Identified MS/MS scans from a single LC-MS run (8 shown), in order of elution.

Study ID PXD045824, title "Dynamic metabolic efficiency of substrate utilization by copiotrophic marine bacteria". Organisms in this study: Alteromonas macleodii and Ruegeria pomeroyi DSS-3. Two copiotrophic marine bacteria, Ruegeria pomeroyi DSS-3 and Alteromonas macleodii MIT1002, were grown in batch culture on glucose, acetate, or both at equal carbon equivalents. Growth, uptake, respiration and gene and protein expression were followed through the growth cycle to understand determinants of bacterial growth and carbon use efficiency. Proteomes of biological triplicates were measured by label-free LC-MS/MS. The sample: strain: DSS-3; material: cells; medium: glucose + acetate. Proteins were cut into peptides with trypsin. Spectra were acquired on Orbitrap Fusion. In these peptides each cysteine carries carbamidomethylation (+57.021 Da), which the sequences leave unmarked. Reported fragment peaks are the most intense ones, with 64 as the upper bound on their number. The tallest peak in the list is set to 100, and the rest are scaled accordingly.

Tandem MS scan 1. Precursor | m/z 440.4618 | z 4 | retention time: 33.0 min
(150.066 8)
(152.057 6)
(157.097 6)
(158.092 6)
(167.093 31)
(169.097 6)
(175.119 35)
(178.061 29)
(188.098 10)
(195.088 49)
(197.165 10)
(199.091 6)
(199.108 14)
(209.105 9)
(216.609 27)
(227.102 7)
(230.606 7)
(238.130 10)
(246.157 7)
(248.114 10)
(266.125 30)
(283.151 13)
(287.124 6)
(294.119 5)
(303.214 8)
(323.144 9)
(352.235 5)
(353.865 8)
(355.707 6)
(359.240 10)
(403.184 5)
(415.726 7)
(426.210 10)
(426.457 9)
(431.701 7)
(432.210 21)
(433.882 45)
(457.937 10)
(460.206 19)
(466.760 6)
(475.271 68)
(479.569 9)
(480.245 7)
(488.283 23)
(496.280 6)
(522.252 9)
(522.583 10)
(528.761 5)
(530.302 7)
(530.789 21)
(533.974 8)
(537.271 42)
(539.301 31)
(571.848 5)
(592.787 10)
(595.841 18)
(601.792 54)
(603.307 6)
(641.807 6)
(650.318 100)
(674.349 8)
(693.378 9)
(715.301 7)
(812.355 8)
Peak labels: {"175.12": "y1+", "246.16": "y2+", "359.24": "y3+", "488.28": "y4+", "603.31": "y5+", "674.35": "y6+", "415.73": "y7++", "480.25": "y8++", "537.27": "y9++", "601.79": "y10++", "650.32": "y11++", "433.88": "y11+++", "479.57": "y12+++", "522.25": "y14+++", "426.21": "y15++++", "195.09": "b2+", "266.13": "b3+", "323.14": "b4+", "460.21": "b5+", "230.61": "b5++", "158.09": "y1-NH3+", "528.76": "y9-NH3++", "592.79": "y10-H2O++", "641.81": "y11-NH3++", "248.11": "b3-H2O+", "167.09": "a2+", "238.13": "a3+", "432.21": "a5+", "199.11": "int. PE-CO", "209.11": "int. HA", "227.10": "int. PE", "403.18": "int. HAGH", "426.46": "y15++++ iso1", "522.58": "y14+++ iso1"}
Peptide call: GHAGHPENERADELAR (confident)
Precursor error: -0.7 ppm
Explained intensity: 63%
Backbone bonds with an ion: 15 of 15
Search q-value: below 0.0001

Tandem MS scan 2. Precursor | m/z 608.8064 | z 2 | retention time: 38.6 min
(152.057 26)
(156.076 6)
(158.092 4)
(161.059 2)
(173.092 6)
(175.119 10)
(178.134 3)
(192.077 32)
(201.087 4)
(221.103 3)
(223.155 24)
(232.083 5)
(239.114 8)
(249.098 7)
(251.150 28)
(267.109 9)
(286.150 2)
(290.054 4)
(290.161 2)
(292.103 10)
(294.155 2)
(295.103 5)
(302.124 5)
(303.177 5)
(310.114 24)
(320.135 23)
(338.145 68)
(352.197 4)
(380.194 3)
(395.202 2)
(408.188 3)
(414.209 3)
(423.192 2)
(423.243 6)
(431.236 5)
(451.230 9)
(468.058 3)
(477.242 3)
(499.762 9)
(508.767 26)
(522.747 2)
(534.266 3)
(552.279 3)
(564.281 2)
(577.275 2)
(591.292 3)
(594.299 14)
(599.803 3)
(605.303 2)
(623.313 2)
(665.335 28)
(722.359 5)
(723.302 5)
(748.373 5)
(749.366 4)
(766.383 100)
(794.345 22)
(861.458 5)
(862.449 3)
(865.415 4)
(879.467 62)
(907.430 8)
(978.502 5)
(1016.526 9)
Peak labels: {"175.12": "y1+", "303.18": "y3+", "431.24": "y4+", "594.30": "y5+", "665.34": "y6+", "766.38": "y7+", "879.47": "y8+", "1016.53": "y9+", "508.77": "y9++", "201.09": "b2+", "338.15": "b3+", "451.23": "b4+", "552.28": "b5+", "623.31": "b6+", "158.09": "y1-NH3+", "286.15": "y3-NH3+", "414.21": "y4-NH3+", "577.28": "y5-NH3+", "748.37": "y7-H2O+", "861.46": "y8-H2O+", "862.45": "y8-NH3+", "499.76": "y9-H2O++", "564.28": "y10-H2O++", "320.14": "b3-H2O+", "534.27": "b5-H2O+", "605.30": "b6-H2O+", "173.09": "a2+", "599.80": "p-H2O++", "223.16": "int. HL-CO", "239.11": "int. EH-CO", "249.10": "int. EH-H2O", "251.15": "int. HL", "267.11": "int. EH", "352.20": "int. HLT", "380.19": "int. EHL"}
Peptide call: AEHLTAYQGAR (confident)
Precursor error: -1.1 ppm
Explained intensity: 71%
Backbone bonds with an ion: 8 of 10
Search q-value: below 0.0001

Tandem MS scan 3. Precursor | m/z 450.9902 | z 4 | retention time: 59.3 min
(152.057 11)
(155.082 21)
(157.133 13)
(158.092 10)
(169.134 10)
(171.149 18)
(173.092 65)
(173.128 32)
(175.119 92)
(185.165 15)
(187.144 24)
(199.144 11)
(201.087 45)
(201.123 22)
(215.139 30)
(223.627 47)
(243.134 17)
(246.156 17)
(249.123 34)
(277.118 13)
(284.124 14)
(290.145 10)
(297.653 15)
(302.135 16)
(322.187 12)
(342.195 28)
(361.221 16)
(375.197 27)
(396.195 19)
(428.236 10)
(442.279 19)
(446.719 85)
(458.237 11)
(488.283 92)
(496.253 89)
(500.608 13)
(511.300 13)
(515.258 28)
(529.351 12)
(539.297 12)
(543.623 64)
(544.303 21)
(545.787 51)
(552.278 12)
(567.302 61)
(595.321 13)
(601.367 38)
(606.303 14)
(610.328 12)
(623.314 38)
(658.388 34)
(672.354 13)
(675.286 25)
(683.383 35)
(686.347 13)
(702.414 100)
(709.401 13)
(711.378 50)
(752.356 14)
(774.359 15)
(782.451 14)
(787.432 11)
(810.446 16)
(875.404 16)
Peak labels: {"175.12": "y1+", "290.15": "y2+", "223.63": "y3++", "396.20": "y6++", "446.72": "y7++", "496.25": "y8++", "545.79": "y9++", "595.32": "y10++", "672.35": "y12++", "500.61": "y13+++", "543.62": "y14+++", "567.30": "y15+++", "173.09": "b2+", "302.14": "b3+", "458.24": "b4+", "515.26": "b5+", "711.38": "b7+", "810.45": "b8+", "158.09": "y1-NH3+", "428.24": "y3-H2O+", "675.29": "y5-NH3+", "774.36": "y6-NH3+", "875.40": "y7-NH3+", "155.08": "b2-H2O+", "284.12": "b3-H2O+", "297.65": "b6-H2O++", "683.38": "a7+", "782.45": "a8+", "171.15": "int. VV-CO", "173.13": "int. VT-CO", "199.14": "int. VV", "201.09": "int. AE", "201.12": "int. VT"}
Peptide call: TAERGPVVVTVMDRDR (confident)
Precursor error: +0.3 ppm
Explained intensity: 59%
Backbone bonds with an ion: 13 of 15
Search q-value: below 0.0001

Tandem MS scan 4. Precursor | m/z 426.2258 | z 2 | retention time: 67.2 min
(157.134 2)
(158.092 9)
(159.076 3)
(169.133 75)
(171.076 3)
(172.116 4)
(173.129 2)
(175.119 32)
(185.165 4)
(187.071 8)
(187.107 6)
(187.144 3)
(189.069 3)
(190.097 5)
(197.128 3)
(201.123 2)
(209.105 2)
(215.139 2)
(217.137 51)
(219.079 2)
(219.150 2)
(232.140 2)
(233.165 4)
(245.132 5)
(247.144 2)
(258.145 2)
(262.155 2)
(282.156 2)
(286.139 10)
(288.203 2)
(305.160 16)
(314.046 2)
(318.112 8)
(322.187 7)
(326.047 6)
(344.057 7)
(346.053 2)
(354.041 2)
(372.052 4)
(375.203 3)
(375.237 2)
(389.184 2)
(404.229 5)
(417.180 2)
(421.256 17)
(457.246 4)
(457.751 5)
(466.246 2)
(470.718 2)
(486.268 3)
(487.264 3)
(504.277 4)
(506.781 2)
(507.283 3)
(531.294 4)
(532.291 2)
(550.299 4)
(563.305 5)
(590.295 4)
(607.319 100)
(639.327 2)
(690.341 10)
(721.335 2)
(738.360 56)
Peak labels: {"175.12": "y1+", "322.19": "y2+", "421.26": "y3+", "550.30": "y4+", "607.32": "y5+", "738.36": "y6+", "245.13": "b2+", "158.09": "y1-NH3+", "305.16": "y2-NH3+", "404.23": "y3-NH3+", "532.29": "y4-H2O+", "590.30": "y5-NH3+", "721.34": "y6-NH3+", "217.14": "a2+", "159.08": "int. GE-CO", "187.07": "int. GE", "189.07": "int. MG", "219.15": "int. VF-CO", "247.14": "int. VF", "286.14": "int. GEV", "318.11": "int. MGE", "417.18": "int. MGEV"}
Peptide call: IMGEVFR (confident)
Precursor error: -0.1 ppm
Explained intensity: 63%
Backbone bonds with an ion: 6 of 6
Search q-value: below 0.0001

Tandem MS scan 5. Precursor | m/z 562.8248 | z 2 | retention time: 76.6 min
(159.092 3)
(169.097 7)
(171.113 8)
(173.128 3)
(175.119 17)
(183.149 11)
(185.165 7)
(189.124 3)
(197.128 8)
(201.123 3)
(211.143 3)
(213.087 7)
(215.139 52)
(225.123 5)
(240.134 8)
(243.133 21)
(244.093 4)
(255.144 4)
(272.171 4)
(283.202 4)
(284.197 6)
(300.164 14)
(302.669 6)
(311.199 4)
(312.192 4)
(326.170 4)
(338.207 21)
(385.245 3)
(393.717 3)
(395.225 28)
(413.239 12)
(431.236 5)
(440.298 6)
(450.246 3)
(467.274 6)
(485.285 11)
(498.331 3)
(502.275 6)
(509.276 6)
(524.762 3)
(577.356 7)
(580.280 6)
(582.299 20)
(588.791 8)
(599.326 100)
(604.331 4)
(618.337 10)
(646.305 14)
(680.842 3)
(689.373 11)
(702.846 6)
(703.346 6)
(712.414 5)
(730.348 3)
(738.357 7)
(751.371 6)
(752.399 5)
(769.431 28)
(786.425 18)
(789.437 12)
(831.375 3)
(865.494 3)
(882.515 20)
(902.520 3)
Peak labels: {"431.24": "y4+", "502.28": "y5+", "599.33": "y6+", "300.16": "y6++", "712.41": "y7+", "769.43": "y8+", "882.52": "y9+", "243.13": "b2+", "413.24": "b4+", "582.30": "y6-NH3+", "752.40": "y8-NH3+", "865.49": "y9-NH3+", "225.12": "b2-H2O+", "338.21": "b3-H2O+", "395.23": "b4-H2O+", "215.14": "a2+", "385.25": "a4+", "169.10": "int. PA", "171.11": "int. LG", "183.15": "int. LP-CO", "211.14": "int. LP", "240.13": "int. PAA", "284.20": "int. ILG", "467.27": "int. PAAAR"}
Peptide call: EILGLPAAARN (confident)
Precursor error: +0.1 ppm
Explained intensity: 62%
Backbone bonds with an ion: 6 of 10
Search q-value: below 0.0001

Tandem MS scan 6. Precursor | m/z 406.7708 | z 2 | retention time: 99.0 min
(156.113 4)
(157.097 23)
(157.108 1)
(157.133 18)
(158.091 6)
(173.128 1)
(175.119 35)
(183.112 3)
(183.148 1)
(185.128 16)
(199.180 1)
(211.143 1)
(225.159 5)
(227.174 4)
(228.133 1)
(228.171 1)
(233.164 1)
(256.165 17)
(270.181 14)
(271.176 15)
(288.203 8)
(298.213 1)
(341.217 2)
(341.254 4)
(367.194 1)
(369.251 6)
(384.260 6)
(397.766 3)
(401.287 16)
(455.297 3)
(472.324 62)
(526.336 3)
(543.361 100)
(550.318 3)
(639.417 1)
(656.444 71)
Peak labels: {"175.12": "y1+", "288.20": "y2+", "401.29": "y3+", "472.32": "y4+", "543.36": "y5+", "656.44": "y6+", "157.10": "b2+", "270.18": "b3+", "341.22": "b4+", "157.11": "y1-H2O+", "158.09": "y1-NH3+", "271.18": "y2-NH3+", "384.26": "y3-NH3+", "455.30": "y4-NH3+", "526.34": "y5-NH3+", "639.42": "y6-NH3+", "397.77": "p-H2O++", "157.13": "int. LA-CO", "185.13": "int. LA", "199.18": "int. LL-CO", "227.17": "int. LL", "256.17": "int. LAA", "298.21": "int. ALL", "369.25": "int. LAAL"}
Peptide call: GVLAALLR (confident)
Precursor error: -1.1 ppm
Explained intensity: 94%
Backbone bonds with an ion: 6 of 7
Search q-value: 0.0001

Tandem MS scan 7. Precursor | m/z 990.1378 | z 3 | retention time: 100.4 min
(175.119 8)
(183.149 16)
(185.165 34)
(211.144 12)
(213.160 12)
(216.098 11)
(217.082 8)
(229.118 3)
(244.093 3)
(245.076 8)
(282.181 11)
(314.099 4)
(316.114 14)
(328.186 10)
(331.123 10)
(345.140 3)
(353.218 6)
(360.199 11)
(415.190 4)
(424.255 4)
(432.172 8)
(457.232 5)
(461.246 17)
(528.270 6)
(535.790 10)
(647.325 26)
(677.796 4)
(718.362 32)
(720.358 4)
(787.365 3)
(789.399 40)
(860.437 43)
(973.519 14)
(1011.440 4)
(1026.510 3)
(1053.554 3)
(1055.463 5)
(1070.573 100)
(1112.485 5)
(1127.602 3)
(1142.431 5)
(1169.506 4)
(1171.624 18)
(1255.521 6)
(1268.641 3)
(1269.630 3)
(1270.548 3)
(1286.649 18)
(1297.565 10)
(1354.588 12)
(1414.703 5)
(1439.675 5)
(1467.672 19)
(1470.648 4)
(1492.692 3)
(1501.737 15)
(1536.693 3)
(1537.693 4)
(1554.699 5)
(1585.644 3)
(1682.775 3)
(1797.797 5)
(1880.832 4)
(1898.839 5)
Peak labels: {"175.12": "y1+", "360.20": "y3+", "461.25": "y4+", "647.33": "y5+", "718.36": "y6+", "789.40": "y7+", "860.44": "y8+", "973.52": "y9+", "1070.57": "y10+", "535.79": "y10++", "1171.62": "y11+", "1286.65": "y12+", "1414.70": "y13+", "1501.74": "y14+", "213.16": "b2+", "328.19": "b3+", "457.23": "b4+", "528.27": "b5+", "787.37": "b7+", "1055.46": "b9+", "1112.49": "b10+", "1169.51": "b11+", "1297.57": "b12+", "1354.59": "b13+", "677.80": "b13++", "1467.67": "b14+", "1554.70": "b15+", "1682.78": "b16+", "1797.80": "b17+", "1898.84": "b18+", "1053.55": "y10-NH3+", "1268.64": "y12-H2O+", "1269.63": "y12-NH3+", "1536.69": "b15-H2O+", "1880.83": "b18-H2O+", "185.17": "a2+", "1439.68": "a14+", "183.15": "int. PL-CO", "211.14": "int. PL", "216.10": "int. SQ", "217.08": "int. DT", "229.12": "int. ID", "244.09": "int. QD", "245.08": "int. DE", "282.18": "int. PLA", "316.11": "int. DEA", "331.12": "int. SQD", "345.14": "int. QDT", "353.22": "int. PLAA", "424.26": "int. PLAAA", "432.17": "int. SQDT", "1537.69": "b15-H2O+ iso1"}
Peptide call: VIDEAMQMHGGQGISQDTPLAAAWTGQR (confident)
Precursor error: -1.7 ppm
Explained intensity: 93%
Backbone bonds with an ion: 23 of 27
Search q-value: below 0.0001

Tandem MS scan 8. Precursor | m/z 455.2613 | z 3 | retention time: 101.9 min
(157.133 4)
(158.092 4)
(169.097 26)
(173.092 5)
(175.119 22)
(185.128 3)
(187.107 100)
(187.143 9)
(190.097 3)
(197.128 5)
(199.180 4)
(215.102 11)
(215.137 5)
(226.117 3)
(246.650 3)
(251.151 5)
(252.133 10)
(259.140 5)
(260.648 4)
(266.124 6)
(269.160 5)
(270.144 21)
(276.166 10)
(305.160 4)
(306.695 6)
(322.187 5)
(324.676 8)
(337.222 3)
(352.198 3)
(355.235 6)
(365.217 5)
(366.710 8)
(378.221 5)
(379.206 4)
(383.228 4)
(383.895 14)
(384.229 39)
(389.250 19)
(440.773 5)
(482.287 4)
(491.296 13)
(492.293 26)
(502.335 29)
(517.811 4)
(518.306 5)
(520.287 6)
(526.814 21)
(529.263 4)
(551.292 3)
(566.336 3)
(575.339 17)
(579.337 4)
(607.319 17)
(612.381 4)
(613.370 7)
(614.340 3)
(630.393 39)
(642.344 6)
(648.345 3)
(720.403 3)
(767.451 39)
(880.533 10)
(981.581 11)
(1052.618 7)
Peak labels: {"175.12": "y1+", "276.17": "y2+", "389.25": "y3+", "502.34": "y4+", "630.39": "y5+", "767.45": "y6+", "384.23": "y6++", "880.53": "y7+", "440.77": "y7++", "981.58": "y8+", "491.30": "y8++", "1052.62": "y9+", "526.81": "y9++", "575.34": "y10++", "383.90": "y10+++", "215.10": "b2+", "158.09": "y1-NH3+", "259.14": "y2-NH3+", "612.38": "y5-H2O+", "613.37": "y5-NH3+", "306.70": "y5-H2O++", "482.29": "y8-H2O++", "517.81": "y9-H2O++", "566.34": "y10-H2O++", "187.11": "a2+", "169.10": "int. PA", "173.09": "int. AT", "187.14": "int. TL-CO", "197.13": "int. VP", "215.14": "int. TL", "251.15": "int. LH", "252.13": "int. PAT-H2O", "266.12": "int. HQ", "270.14": "int. PAT", "352.20": "int. TLH", "355.24": "int. QLL", "379.21": "int. LHQ", "383.23": "int. PATL", "520.29": "int. PATLH", "648.35": "int. PATLHQ"}
Peptide call: DVPATLHQLLTR (confident)
Precursor error: +0.1 ppm
Explained intensity: 80%
Backbone bonds with an ion: 10 of 11
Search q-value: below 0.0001
Likely also present: AKEAEILDGLFR/3 at m/z 454.59, with y2+ 322.19, y4+ 492.29, b5+ 529.26, y5+ 607.32, b6+ 642.34, y6+ 720.40